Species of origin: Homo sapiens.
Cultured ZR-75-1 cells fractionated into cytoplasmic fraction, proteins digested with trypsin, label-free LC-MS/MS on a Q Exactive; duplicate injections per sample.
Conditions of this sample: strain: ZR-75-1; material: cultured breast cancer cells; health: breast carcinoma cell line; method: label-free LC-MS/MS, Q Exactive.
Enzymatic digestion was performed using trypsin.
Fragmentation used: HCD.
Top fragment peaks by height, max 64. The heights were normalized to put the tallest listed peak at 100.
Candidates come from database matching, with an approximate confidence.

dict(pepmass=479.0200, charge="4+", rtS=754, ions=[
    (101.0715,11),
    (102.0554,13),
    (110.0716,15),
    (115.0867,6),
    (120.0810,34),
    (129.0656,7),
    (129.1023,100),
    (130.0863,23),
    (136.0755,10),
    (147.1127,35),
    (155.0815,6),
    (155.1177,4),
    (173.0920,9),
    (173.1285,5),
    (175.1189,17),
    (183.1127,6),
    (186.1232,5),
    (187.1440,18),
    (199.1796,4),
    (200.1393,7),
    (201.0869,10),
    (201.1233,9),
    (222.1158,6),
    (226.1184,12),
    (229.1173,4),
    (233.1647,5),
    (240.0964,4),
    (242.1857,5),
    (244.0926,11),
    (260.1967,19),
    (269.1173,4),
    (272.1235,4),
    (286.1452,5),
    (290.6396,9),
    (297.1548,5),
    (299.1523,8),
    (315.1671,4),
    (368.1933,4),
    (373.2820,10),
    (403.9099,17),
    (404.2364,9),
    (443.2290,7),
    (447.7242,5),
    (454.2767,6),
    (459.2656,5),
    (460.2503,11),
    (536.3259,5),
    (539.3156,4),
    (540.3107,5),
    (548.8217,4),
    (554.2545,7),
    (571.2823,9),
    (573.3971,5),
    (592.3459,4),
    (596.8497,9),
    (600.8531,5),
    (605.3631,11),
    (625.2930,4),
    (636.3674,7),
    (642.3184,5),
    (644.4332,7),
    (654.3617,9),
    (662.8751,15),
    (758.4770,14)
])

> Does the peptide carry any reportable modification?
No, none.

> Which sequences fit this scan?
AKDQQAAEANKNASILLK
Confidence: 90%

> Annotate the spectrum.
101.0715 -> imm(Q), 102.0554 -> imm(E), 129.1023 -> y1-H2O, 130.0863 -> y1-NH3, 147.1127 -> y1, 183.1127 -> b2-NH3, 187.1440 -> y3 2+, 200.1393 -> b2, 222.1158 -> b4 2+, 242.1857 -> y2-H2O, 260.1967 -> y2, 272.1235 -> int AAE, 286.1452 -> b5 2+, 297.1548 -> b3-H2O, 315.1671 -> b3, 373.2820 -> y3, 443.2290 -> b4, 536.3259 -> y10 2+, 554.2545 -> b5-NH3, 571.2823 -> b5, 573.3971 -> y5, 600.8531 -> y11 2+, 625.2930 -> b6-NH3, 636.3674 -> y12 2+, 642.3184 -> b6, 644.4332 -> y6, 758.4770 -> y7

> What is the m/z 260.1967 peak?
mz=260.1967; ion=y2; description=the last 2 residues (LK), charge 1+

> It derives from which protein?
Ankyrin repeat and KH domain-containing protein 1 (ANKHD1, Q8IWZ3), residues 1416 to 1433.

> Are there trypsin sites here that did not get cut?
The chain stayed uncut after K2 and K11, which makes 2.